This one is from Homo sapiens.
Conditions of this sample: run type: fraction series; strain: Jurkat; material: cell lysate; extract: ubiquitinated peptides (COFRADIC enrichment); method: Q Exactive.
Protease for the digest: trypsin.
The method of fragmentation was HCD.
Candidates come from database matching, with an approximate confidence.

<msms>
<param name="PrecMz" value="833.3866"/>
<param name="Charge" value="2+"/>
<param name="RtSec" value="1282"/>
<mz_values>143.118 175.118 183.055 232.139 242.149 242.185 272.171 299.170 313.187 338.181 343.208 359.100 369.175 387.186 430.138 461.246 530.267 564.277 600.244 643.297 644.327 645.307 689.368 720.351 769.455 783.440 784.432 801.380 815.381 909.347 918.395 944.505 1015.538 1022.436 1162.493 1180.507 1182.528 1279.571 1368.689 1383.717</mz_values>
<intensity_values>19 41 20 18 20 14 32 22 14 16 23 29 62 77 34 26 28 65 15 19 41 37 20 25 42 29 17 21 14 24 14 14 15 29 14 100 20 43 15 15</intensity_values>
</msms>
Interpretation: [+42.0106]-DTKVGTIDDDPEYR
How sure: 99%
Mods: acetylation on the N-terminus; Precursor error: +3.4 ppm; Protein match: Regulator of nonsense transcripts 3B (UPF3B, Q9BZI7); Residues: 148-161; Taxon: Homo sapiens
Fragment matches:
175.118 → y1
338.181 → y2
564.277 → y4
909.347 → y7
1022.436 → y8
1180.507 → y10
1279.571 → y11
387.186 → b3
644.327 → b6
1162.493 → y10-H2O
369.175 → b3-H2O